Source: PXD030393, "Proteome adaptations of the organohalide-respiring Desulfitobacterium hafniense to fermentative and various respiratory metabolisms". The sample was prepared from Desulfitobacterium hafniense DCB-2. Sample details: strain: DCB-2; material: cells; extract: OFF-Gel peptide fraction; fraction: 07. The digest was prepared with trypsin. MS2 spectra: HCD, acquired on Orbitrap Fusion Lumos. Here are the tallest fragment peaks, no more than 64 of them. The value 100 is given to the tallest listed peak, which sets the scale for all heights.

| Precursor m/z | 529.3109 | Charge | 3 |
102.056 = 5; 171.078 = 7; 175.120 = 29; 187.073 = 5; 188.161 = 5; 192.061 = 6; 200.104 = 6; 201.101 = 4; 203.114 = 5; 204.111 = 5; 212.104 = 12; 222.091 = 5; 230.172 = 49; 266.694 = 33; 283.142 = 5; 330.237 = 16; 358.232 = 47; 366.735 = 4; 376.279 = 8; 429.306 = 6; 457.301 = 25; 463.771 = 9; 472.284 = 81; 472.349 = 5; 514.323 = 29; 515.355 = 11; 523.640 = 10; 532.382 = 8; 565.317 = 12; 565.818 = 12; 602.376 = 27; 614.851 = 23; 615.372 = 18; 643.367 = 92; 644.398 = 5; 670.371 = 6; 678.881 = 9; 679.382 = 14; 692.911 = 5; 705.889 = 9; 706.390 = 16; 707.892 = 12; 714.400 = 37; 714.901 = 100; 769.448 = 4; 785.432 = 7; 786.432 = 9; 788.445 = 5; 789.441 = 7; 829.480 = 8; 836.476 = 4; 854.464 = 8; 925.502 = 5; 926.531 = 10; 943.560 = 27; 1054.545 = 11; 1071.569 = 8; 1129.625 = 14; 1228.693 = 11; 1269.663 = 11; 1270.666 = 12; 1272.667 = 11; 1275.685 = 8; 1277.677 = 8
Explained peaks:
175.120	y1 +R
532.382	y2 +K[+229.1629]
266.694	y2++
366.735	y4++ +AE
943.560	y6 +PN
472.284	y6++
1129.625	y8 +GE
565.317	y8++
1228.693	y9 +V
614.851	y9++
358.232	b1 +[+229.1629]-Q
457.301	b2 +V
514.323	b3 +G
643.367	b4 +E
854.464	b6 +PN
925.502	b7 +A
1054.545	b8 +E
515.355	y2-NH3
644.398	y3-NH3
829.480	y5-NH3
926.531	y6-NH3
463.771	y6-NH3++
330.237	a1
429.306	a2
615.372	a4
523.640	prec-NH3+++
187.073	GE internal
212.104	PN internal
283.142	PNA internal
769.448	PNAEK[+229.1629] internal
102.056	E immonium
230.172	whole tag
565.818	y8++ iso1
Match: [+229.1629]-QVGEPNAEK[+229.1629]R
Reliability: 0.99
Mods: a TMT 6/10/11-plex tag on the N-terminus and a TMT 6/10/11-plex tag on K9; Formula: C62[13C]8H118N18[15N]2O21; Monoisotopic mass: 1584.8989 Da; Intensity explained: 63%; Neutral mass: 1584.911 Da; Order not shown by the fragments: P5-N6